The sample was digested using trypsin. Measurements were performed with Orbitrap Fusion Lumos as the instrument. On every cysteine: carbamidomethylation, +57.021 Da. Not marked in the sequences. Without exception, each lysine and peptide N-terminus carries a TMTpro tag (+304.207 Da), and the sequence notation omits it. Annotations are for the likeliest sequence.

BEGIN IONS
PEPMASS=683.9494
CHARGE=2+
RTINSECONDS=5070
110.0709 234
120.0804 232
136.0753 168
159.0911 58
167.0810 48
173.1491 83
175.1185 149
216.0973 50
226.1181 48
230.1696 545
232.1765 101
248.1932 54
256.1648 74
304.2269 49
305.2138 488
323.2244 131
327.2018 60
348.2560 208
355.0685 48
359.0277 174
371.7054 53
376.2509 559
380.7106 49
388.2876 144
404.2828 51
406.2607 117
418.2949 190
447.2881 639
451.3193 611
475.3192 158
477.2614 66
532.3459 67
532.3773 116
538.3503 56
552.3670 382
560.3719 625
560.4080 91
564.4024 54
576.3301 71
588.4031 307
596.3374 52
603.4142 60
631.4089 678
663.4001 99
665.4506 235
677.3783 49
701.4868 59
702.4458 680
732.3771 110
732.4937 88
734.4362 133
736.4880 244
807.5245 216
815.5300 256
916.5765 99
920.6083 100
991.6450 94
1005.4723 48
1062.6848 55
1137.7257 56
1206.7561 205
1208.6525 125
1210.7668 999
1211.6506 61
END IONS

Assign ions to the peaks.
451.3193 y(1) +K; 552.3670 y(2) +T; 665.4506 y(3) +L; 736.4880 y(4) +A; 807.5245 y(5) +A; 920.6083 y(6) +L; 991.6450 y(7) +A; 376.2509 b(1) +A; 447.2881 b(2) +A; 560.3719 b(3) +L; 631.4089 b(4) +A; 702.4458 b(5) +A; 815.5300 b(6) +L; 916.5765 b(7) +T; 348.2560 a(1); 532.3773 a(3); 603.4142 a(4); 256.1648 internal ALA; 327.2018 internal ALAA; 305.2138 tag ion

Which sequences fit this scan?
AALAALTK (prob. 0.99)

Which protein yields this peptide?
SEC23-interacting protein (Sec23ip, Q6NZC7), residues 714 to 721.

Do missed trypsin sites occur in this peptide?
None were missed.

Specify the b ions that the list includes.
b1, b2, b3, b4, b5, b6 and b7.

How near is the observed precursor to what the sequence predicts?
From the calculated m/z, 683.9493, an error of +0.1 ppm follows.